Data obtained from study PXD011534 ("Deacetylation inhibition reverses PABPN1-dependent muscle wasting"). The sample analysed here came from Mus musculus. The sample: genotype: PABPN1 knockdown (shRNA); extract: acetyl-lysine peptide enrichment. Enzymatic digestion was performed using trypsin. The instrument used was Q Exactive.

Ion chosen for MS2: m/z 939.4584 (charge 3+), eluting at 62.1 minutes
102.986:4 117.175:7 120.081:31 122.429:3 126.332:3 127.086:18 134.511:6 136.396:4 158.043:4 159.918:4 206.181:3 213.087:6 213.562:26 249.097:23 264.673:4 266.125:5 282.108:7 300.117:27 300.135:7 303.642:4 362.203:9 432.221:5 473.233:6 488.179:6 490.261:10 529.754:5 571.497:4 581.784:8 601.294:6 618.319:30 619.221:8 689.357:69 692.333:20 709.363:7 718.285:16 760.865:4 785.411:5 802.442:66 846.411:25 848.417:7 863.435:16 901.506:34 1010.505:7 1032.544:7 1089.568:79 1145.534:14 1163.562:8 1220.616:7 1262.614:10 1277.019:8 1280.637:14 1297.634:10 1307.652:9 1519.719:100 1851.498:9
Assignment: QHPDTIK[Carbamyl]FTSVPDSMGMVLAQQNTK (confidence 90%)
PTMs: carbamylation on K7
Formula: C120H194N34O40S2
Theoretical neutral mass: 2815.3633 Da
Explained intensity: 77%
Backbone bonds with an ion: 15 of 24
Order not fixed by the main ion series: Q1-H2, P3-I6, T9-V11, P12-D13, N23-K25
Peak identities: imm. F (120.08); int(PD) (213.09); b2-17 (249.10); b2 (266.13); int(PDS-18) (282.11); int(PDS) (300.12); y3 (362.20); b7^2+ (432.22); y4-17 (473.23); int(PDSMG) (488.18); y4 (490.26); y5-17 (601.29); y5 (618.32); int(PDSMGM) (619.22); y6 (689.36); b6 (692.33); y7-17 (785.41); y7 (802.44); b7-17 (846.41); b7 (863.44); y8 (901.51); b8 (1010.51); y9 (1032.54); y10 (1089.57); y11 (1220.62); b11-17 (1280.64); b11 (1297.63); y12 (1307.65); y14 (1519.72)